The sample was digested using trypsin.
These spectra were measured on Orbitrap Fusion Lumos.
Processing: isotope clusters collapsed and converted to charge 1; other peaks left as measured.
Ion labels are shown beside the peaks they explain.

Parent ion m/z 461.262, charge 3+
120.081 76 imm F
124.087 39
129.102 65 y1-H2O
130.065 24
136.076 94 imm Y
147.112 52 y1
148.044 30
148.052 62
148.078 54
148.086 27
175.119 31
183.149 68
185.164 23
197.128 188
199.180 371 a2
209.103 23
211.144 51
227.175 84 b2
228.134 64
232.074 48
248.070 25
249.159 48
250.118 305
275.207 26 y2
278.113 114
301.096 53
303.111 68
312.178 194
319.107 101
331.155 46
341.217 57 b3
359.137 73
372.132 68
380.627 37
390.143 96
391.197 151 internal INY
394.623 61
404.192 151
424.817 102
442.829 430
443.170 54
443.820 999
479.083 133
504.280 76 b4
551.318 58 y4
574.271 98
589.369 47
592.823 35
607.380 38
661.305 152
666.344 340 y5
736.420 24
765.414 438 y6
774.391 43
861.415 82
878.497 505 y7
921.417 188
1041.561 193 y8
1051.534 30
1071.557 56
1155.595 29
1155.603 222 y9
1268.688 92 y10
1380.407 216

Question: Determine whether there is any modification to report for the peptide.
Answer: Negative.

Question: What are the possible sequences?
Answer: LINYLVDEFKK
How sure: 0.99

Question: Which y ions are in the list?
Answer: y1, y2, y4, y5, y6, y7, y8, y9 and y10.

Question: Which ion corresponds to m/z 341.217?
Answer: m/z 341.217 is labelled b3, which refers to the first 3 residues (LIN), charge 1+.